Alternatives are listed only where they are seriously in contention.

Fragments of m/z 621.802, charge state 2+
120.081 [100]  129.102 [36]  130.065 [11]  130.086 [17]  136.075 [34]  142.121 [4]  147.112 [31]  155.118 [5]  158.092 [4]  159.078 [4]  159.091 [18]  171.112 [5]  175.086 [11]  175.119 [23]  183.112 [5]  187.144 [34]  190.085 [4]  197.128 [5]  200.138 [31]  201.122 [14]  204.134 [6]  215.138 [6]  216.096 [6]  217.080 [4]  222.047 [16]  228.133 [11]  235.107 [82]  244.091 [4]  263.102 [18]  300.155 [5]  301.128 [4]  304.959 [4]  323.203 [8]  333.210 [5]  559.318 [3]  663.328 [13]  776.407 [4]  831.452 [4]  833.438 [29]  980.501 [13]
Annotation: 147.112 (y1+), 333.210 (y3+), 663.328 (y6+), 776.407 (y7+), 833.438 (y8+), 980.501 (y9+), 263.102 (b2+), 129.102 (y1-H2O+), 130.086 (y1-NH3+), 235.107 (a2+), 171.112 (int. GL), 200.138 (int. LN-CO), 216.096 (int. NT), 217.080 (int. TD), 228.133 (int. LN), 120.081 (Imm-F)
Peptide candidates:
1. DFFGLNTDSVK, probability 99%
Modifications: none
Monoisotopic mass: 1241.5928 Da
Share of listed intensity explained: 63%
Backbone bonds with an ion: 6 of 10
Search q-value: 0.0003
Protein: FMR1-interacting protein NUFIP1 (Nufip1, Q9QXX8)
Protein positions: 470-480
Species: Mus musculus
Neutral mass: 1241.589 Da

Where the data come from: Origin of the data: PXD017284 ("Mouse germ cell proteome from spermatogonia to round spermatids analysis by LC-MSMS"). Source species: Mus musculus. Sample conditions: material: male germ cells; fraction: fraction 2. Proteins were cut into peptides with trypsin. For these measurements the instrument was Q Exactive HF and fragmentation was done by HCD.